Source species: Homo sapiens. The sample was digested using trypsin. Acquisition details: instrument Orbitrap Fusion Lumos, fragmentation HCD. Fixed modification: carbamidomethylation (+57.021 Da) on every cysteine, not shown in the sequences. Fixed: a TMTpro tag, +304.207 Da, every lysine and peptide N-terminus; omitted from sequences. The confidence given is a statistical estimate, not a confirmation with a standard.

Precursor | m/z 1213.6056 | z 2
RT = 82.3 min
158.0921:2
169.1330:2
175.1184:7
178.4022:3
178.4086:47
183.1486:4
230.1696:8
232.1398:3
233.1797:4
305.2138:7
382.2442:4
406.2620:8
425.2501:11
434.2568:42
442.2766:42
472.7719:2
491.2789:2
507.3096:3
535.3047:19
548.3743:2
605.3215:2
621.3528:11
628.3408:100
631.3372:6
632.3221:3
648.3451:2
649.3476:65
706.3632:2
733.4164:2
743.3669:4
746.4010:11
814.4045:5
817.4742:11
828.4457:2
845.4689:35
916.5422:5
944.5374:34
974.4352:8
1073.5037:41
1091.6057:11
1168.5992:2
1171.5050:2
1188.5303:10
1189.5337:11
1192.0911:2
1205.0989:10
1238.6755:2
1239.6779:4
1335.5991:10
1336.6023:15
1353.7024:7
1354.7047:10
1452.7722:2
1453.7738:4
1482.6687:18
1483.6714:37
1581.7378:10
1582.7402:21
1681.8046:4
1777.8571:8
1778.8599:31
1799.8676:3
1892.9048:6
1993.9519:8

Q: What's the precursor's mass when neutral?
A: M = (m/z − 1.00728) × 2 = 2425.197 Da.

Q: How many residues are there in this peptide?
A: Residues: 19.

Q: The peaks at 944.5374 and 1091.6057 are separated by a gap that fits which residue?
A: The residue mass of phenylalanine (F) is 147.0684, which matches the gap of 147.0683.

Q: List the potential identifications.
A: ETNPVVFFDVCADGEPLGR 99%

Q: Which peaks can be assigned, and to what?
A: y1 at 175.1184, y2 at 232.1398, y4 at 442.2766, y6 at 628.3408, y7 at 743.3669, y8 at 814.4045, y9 at 974.4352, y10 at 1073.5037, y11 at 1188.5303, y12 at 1335.5991, y13 at 1482.6687, y14 at 1581.7378, y16 at 1777.8571, b1 at 434.2568, b2 at 535.3047, b3 at 649.3476, b4 at 746.4010, b5 at 845.4689, b6 at 944.5374, b7 at 1091.6057, b8 at 1238.6755, b9 at 1353.7024, b10 at 1452.7722, y1-NH3 at 158.0921, y4-NH3 at 425.2501, y11-NH3 at 1171.5050, b3-H2O at 631.3372, b3-NH3 at 632.3221, b5-NH3 at 828.4457, a1 at 406.2620, a2 at 507.3096, a3 at 621.3528, a5 at 817.4742, a6 at 916.5422, prec-NH3²⁺ at 1205.0989, intact tag at 305.2138, y11 13C at 1189.5337, b8 13C at 1239.6779, y12 13C at 1336.6023, b9 13C at 1354.7047

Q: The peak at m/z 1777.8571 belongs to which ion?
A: m/z 1777.8571 is due to y16, that is, the last 16 residues (PVVFFDVCADGEPLGR), charge 1+.

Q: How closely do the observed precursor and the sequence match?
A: With a calculated m/z of 1213.6027, the error comes to +2.4 ppm.

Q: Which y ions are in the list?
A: y1, y2, y4, y6, y7, y8, y9, y10, y11, y12, y13, y14 and y16.